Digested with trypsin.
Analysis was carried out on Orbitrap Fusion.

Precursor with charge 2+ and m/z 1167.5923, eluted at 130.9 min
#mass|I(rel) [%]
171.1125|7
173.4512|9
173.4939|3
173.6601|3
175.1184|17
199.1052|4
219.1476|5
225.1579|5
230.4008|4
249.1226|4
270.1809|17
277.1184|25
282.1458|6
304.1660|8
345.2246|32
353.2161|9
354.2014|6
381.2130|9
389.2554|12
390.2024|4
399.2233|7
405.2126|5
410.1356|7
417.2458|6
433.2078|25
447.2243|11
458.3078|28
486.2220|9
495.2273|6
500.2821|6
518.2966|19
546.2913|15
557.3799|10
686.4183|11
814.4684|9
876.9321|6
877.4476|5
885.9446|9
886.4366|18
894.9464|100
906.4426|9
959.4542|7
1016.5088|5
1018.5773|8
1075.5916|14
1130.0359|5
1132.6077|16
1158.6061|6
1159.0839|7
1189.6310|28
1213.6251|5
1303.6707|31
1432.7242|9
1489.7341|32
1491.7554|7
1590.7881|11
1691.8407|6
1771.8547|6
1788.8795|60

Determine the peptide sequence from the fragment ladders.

The precursor sits at m/z 1167.5923 with charge 2+, so the neutral mass is 2333.170 Da.

y ladder, read from the C-terminal end, beginning with water plus a proton (19.018):
y1 175.1184: +156.1006 = R
y3 345.2246: +170.1062 = a gap consistent with A + V, or G + L/I
y4 458.3078: +113.0832 = L/I
y5 557.3799: +99.0721 = V
y6 686.4183: +129.0384 = E
y7 814.4684: +128.0501 = Q
y9 1018.5773: +204.1089 = a gap consistent with F + G
y10 1075.5916: +57.0143 = G
y11 1132.6077: +57.0161 = G
y12 1189.6310: +57.0233 = G
y13 1303.6707: +114.0397 = N
y14 1432.7242: +129.0535 = E
y15 1489.7341: +57.0099 = G
y16 1590.7881: +101.0540 = T
y17 1691.8407: +101.0526 = T
y18 1788.8795: +97.0388 = P
Interval from the last y ion to the full peptide (MH+): 545.30 = a stretch of undetermined residues

b ladder as read from the N-terminus, with a proton (1.007) as the base:
b2 171.1125: +170.1052 = a gap consistent with A + V, or G + L/I
b3 270.1809: +99.0684 = V
b4 417.2458: +147.0649 = F
b5 546.2913: +129.0455 = E

Combined: <gap 170.1052>VFEPTTGENGGG<gap 204.1089>QEVL<gap 170.1062>R. These steps give only the mass of each gap. L stands for leucine or isoleucine, which have the same mass.

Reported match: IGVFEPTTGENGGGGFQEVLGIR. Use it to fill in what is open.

The gap of 170.1052 is IG, calculated 170.106.
The gap of 204.1089 is GF, calculated 204.090.
The gap of 170.1062 is GI, calculated 170.106.
The peptide's calculated mass is 2333.165 Da.

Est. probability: 99%
Assigned peaks: b2 171.1125, y1 175.1184, int PT 199.1052, int FE-CO 249.1226, b3 270.1809, int FE 277.1184, int GVF 304.1660, y3 345.2246, a4 389.2554, int EVLG 399.2233, b4 417.2458, int GVFE 433.2078, y4 458.3078, int PTTGE 486.2220, a5 518.2966, b5 546.2913, y5 557.3799, y6 686.4183, y7 814.4684, y18-H2O(2+) 885.9446, y18-NH3(2+) 886.4366, y18(2+) 894.9464, y9 1018.5773, y10 1075.5916, y11 1132.6077, precursor-NH3(2+) 1159.0839, y12 1189.6310, y13 1303.6707, y14 1432.7242, y15 1489.7341, y16 1590.7881, y17 1691.8407, y18-NH3 1771.8547, y18 1788.8795